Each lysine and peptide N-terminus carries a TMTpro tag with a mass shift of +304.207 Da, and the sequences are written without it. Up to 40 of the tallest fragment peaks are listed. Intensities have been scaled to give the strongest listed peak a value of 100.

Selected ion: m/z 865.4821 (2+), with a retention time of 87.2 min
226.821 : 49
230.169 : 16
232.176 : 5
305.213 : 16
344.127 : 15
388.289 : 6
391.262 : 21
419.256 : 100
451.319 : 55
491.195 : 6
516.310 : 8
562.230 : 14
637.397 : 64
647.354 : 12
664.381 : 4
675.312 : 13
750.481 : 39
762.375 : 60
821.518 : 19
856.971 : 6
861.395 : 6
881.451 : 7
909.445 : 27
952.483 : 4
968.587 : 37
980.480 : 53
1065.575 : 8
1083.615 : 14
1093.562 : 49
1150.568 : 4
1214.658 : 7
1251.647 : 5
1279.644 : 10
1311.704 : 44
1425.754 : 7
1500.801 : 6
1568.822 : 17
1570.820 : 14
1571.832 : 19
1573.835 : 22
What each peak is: y_1 = 451.319, y_2 = 637.397, y_3 = 750.481, y_4 = 821.518, y_5 = 968.587, y_6 = 1083.615, y_7 = 1214.658, y_8 = 1311.704, b_1 = 419.256, b_2 = 516.310, b_3 = 647.354, b_4 = 762.375, b_5 = 909.445, b_6 = 980.480, b_7 = 1093.562, b_8 = 1279.644, a_1 = 391.262, a_5 = 881.451, a_6 = 952.483, a_7 = 1065.575, a_8 = 1251.647, parent-NH3++ = 856.971, internal PMD = 344.127, internal PMDF = 491.195, internal PMDFA = 562.230, internal PMDFAL = 675.312, tag ion = 305.213
Matches: {"NPMDFALWK": "99%"}
Mods: only the fixed ones; Elemental formula: C69[13C]14H126N14[15N]4O19S; Calculated monoisotopic mass: 1728.9518 Da; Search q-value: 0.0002; Protein match: Cysteine--tRNA ligase (cysS, Q6MKR7); Residues: 176-184; Species: Bdellovibrio bacteriovorus; Stretches of unproven order: none

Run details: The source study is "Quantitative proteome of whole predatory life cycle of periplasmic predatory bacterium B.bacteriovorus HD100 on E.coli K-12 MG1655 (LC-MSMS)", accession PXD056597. Organism of origin: Bdellovibrio bacteriovorus HD100. Proteolysis was carried out with trypsin. Data were collected on Orbitrap Fusion Lumos.